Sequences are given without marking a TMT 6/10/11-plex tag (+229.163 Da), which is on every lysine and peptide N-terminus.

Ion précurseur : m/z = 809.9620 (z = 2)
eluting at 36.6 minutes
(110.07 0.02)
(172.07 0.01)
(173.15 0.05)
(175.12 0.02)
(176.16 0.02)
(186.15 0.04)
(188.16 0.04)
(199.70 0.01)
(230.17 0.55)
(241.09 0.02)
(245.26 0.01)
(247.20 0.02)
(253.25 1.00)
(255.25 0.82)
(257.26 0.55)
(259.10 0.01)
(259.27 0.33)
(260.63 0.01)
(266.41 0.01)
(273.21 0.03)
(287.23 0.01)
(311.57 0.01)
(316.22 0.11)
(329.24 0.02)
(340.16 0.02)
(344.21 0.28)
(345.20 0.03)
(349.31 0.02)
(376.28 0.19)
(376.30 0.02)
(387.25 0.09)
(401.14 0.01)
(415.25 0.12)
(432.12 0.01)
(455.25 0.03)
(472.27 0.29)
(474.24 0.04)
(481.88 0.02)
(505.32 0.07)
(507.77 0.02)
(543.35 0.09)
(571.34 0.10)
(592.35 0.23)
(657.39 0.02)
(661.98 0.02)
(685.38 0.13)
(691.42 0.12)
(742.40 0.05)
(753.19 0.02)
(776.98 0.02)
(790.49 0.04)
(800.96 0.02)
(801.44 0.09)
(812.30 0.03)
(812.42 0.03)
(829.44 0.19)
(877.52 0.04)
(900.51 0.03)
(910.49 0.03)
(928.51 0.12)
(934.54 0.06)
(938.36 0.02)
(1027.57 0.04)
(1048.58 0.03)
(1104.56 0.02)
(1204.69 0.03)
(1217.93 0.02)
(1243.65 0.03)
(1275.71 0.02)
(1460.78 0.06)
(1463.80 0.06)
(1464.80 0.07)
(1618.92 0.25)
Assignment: NAGVNGSVVSEK
ID confidence: 99%
Mods: only the fixed ones
Elemental formula: C63[13C]8H121N17[15N]2O23
Calculated mass: 1617.9092 Da
Precursor error: +0.2 ppm
Intensity explained: 49%
Bond coverage: 11 of 11
Observed mass: 1617.909 Da
Order not shown by the fragments: none
Identified fragments: 230.17 (tag ion), 241.09 (internal NGS-18), 259.10 (internal NGS), 316.22 (a1), 344.21 (b1), 376.28 (y1), 387.25 (a2), 415.25 (b2), 455.25 (b3-17), 472.27 (b3), 505.32 (y2), 543.35 (a4), 571.34 (b4), 592.35 (y3), 657.39 (a5), 685.38 (b5), 691.42 (y4), 742.40 (b6), 790.49 (y5), 800.96 (parent-18(2+)), 801.44 (parent-17(2+)), 812.42 (b7-17), 829.44 (b7), 877.52 (y6), 900.51 (a8), 910.49 (b8-18), 928.51 (b8), 934.54 (y7), 1027.57 (b9), 1048.58 (y8), 1243.65 (b11), 1275.71 (y11), 1618.92 (parent)

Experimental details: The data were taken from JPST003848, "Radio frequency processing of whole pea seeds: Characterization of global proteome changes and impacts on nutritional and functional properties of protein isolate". organism=Lathyrus oleraceus subsp. oleraceus. Sample conditions: material: seed protein isolate. Cleavage enzyme: trypsin. Recorded on Q Exactive.